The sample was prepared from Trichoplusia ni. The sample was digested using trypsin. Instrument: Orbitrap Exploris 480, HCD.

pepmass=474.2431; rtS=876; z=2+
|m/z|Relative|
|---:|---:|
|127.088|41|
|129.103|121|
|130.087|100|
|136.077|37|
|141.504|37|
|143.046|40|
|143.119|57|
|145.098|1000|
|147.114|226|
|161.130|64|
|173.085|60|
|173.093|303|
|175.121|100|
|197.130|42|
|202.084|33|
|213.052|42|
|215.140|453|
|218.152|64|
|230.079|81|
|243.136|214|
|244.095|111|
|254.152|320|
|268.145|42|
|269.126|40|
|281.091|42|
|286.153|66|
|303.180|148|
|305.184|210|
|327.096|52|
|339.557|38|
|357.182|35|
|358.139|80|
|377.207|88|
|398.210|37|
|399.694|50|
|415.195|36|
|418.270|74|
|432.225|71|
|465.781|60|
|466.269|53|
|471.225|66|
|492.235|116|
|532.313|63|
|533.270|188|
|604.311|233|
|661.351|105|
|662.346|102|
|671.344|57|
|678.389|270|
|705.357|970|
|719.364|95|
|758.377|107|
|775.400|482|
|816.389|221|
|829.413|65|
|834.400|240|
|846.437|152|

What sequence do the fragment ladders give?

For the precursor at m/z 474.2431 in charge state 2+, the neutral mass is 946.472 Da.

The y-ion series, read from the C-terminus, with a start of 19.018 (water plus a proton):
y1 175.121: +156.103 = R
y2 303.180: +128.059 = Q
y3 432.225: +129.045 = E
y4 533.270: +101.045 = T
y5 604.311: +71.041 = A
y6 705.357: +101.046 = T
y7 834.400: +129.043 = E
Remainder from the last y ion to MH+: 113.08 = L/I

Peptide matched to the spectrum: LETATEQR, computed mass 946.472 Da. Note that the steps do not separate L from I.

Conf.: 0.99
Fragment matches: 175.121: y1, 303.180: y2, 432.225: y3, 533.270: y4, 604.311: y5, 705.357: y6, 834.400: y7, 243.136: b2, 286.153: y2-17, 415.195: y3-17, 816.389: y7-18, 215.140: a2